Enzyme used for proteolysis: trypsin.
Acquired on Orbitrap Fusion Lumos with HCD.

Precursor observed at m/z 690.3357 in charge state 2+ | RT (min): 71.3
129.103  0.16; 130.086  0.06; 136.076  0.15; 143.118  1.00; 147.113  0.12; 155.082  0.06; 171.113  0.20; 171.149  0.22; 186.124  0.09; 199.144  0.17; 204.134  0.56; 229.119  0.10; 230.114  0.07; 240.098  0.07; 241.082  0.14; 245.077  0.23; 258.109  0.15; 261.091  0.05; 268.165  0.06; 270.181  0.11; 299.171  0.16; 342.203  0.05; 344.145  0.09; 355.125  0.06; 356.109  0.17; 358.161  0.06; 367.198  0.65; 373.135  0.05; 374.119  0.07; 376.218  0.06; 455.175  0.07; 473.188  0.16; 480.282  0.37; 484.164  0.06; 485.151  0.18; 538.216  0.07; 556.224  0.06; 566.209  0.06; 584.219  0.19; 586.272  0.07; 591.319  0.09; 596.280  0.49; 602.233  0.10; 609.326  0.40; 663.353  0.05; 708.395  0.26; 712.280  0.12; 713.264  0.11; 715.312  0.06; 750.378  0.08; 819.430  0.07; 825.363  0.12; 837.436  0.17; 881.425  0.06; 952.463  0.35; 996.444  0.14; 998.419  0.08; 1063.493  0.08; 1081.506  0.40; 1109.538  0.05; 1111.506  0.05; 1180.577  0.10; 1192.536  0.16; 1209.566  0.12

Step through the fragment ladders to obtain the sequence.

Precursor m/z = 690.3357, charge = 2+, neutral mass = 1378.657 Da.

Reading the y ions from the C-terminus, with water plus a proton (19.018) as the start:
y1 147.113: +128.095 = K
y2 204.134: +57.021 = G
y3 367.198: +163.064 = Y
y4 480.282: +113.084 = L/I
y5 609.326: +129.044 = E
y6 708.395: +99.069 = V
y7 837.436: +129.041 = E
y8 952.463: +115.027 = D
y9 1081.506: +129.043 = E
y10 1209.566: +128.060 = Q
What remains between the final y ion and the whole peptide (MH+)? 170.10 = perhaps A + V, or G + L/I (order unknown)

Series: b; read from: N-terminus; start: a proton (1.007):
b2 171.113: +170.106 = perhaps A + V, or G + L/I (order unknown)
b3 299.171: +128.058 = Q

Sequence with mass gaps: <gap 170.106>QEDEVELYGK. Read L as L or I.

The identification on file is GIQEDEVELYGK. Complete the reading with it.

- GI: calculated 170.106, observed 170.106
Calculated mass 1378.662 Da; observed 1378.657 Da.

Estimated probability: 0.99
Ions assigned: y_1-18 at 129.10, y_1-17 at 130.09, Y immonium at 136.08, a_2 at 143.12, y_1 at 147.11, b_2 at 171.11, y_2-18 at 186.12, y_2 at 204.13, internal EV at 229.12, internal QE-28 at 230.11, internal QE-18 at 240.10, internal ED at 245.08, internal QE at 258.11, b_3 at 299.17, internal VEL at 342.20, internal DEV at 344.15, internal QED-18 at 355.13, internal EDE-18 at 356.11, internal EVE at 358.16, y_3 at 367.20, internal QED at 373.14, internal EDE at 374.12, internal EDEV at 473.19, y_4 at 480.28, y_5-18 at 591.32, y_10-18^2+ at 596.28, y_5 at 609.33, y_6 at 708.40, y_7-18 at 819.43, y_7 at 837.44, y_8 at 952.46, b_9-17 at 996.44, y_9-18 at 1063.49, y_9 at 1081.51, y_10-17 at 1192.54, y_10 at 1209.57